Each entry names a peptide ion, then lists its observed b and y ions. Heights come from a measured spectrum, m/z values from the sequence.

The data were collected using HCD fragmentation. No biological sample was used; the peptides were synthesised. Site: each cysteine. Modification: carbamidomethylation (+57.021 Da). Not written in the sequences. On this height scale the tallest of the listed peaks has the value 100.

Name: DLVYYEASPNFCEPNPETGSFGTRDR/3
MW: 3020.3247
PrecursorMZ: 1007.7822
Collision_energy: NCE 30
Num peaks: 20
175.12 17 y1
229.12 82 b2
328.19 51 b3
448.22 2 y8(2+)
491.25 9 b4
498.75 2 y9(2+)
611.79 5 y11(2+)
717.34 28 y13(2+)
781.86 5 y14(2+)
783.36 2 b6
861.88 7 y15(2+)
935.41 7 y16(2+)
996.49 3 y9
1040.96 100 y18(2+)
1084.48 46 y19(2+)
1120.00 63 y20(2+)
1184.52 48 y21(2+)
1266.05 58 y22(2+)
1347.58 52 y23(2+)
1397.11 6 y24(2+)

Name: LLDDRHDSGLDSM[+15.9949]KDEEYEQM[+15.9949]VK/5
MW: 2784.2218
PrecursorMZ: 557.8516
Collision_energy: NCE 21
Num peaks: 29
147.11 5 y1
227.18 1 b2
246.18 3 y2
261.14 3 y4(2+)
325.66 4 y5(2+)
393.22 8 y3
407.19 9 y6(2+)
413.20 3 b11(3+)
433.21 2 b7(2+)
505.24 4 b9(2+)
521.28 39 y4
561.78 5 b10(2+)
572.26 2 b15(3+)
615.28 18 b16(3+)
619.29 15 b11(2+)
650.32 28 y5
658.29 100 b17(3+)
662.81 3 b12(2+)
712.64 29 b18(3+)
731.32 1 y11(2+)
736.33 4 b13(2+)
755.66 6 b19(3+)
798.34 2 b20(3+)
800.38 1 b14(2+)
813.38 5 y6
815.35 2 y20(3+)
847.36 1 b21(3+)
922.41 1 b16(2+)
986.93 6 b17(2+)

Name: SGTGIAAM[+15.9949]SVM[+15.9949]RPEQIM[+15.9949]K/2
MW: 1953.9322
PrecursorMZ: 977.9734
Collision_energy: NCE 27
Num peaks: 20
294.15 100 y2
407.23 50 y3
416.21 25 b5
535.29 50 y4
761.39 75 y6
770.37 50 y13(2+)
774.86 50 b15(2+)
831.40 100 b16(2+)
855.42 25 y15(2+)
904.92 75 b17(2+)
905.95 50 y16(2+)
917.49 50 y7
1064.52 50 y8
1194.56 50 b12
1250.62 50 y10
1397.66 25 y11
1420.66 50 b14
1468.70 50 y12
1539.73 50 y13
1661.80 75 b16